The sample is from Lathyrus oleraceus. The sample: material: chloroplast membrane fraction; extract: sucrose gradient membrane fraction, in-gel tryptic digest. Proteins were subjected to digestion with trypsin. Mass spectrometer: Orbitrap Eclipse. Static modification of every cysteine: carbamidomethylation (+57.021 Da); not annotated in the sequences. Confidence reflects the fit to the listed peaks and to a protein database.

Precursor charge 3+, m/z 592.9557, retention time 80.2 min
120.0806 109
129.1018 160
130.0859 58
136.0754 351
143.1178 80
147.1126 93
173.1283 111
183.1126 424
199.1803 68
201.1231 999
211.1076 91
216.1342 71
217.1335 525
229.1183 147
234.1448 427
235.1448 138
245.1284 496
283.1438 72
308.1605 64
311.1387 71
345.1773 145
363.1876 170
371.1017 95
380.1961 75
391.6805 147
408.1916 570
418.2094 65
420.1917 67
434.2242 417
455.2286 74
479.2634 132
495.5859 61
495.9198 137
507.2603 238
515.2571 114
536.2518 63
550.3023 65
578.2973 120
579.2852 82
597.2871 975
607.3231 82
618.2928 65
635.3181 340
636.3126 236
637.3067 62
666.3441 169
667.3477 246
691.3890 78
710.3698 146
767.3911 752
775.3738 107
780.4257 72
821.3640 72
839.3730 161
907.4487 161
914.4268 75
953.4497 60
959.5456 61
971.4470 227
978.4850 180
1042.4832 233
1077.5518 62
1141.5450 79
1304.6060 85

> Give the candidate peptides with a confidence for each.
EVPFYVAGM(+15.99)GLYAESK (99%)

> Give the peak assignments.
a2+ 201.12
y5+ 597.29
y7+ 767.39
int(PFY) 408.19
int(PF-CO) 217.13
int(PF) 245.13
y2+ 234.14
y4+ 434.22
imm. Y 136.08
int(PFYVAG) 635.32
int(VPFY) 507.26
y10+ 1042.48
y9+ 971.45
y10-CH4SO+ 978.49
y3+ 363.19
y9-CH4SO+ 907.45
y1-H2O+ 129.10
b2+ 229.12
y6+ 710.37
y3-H2O+ 345.18
int(PFYVA) 578.30
imm. F 120.08
y1+ 147.11
b2-H2O+ 211.11
y12+ 1304.61
y11+ 1141.55
y8+ 914.43
b4-H2O+ 455.23
int(FY-CO) 283.14
int(FY) 311.14
y2-H2O+ 216.13
b5-H2O+ 618.29
b3-H2O+ 308.16
y11-CH4SO+ 1077.55
y1-NH3+ 130.09

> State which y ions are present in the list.
y1, y2, y3, y4, y5, y6, y7, y8, y9, y10, y11 and y12.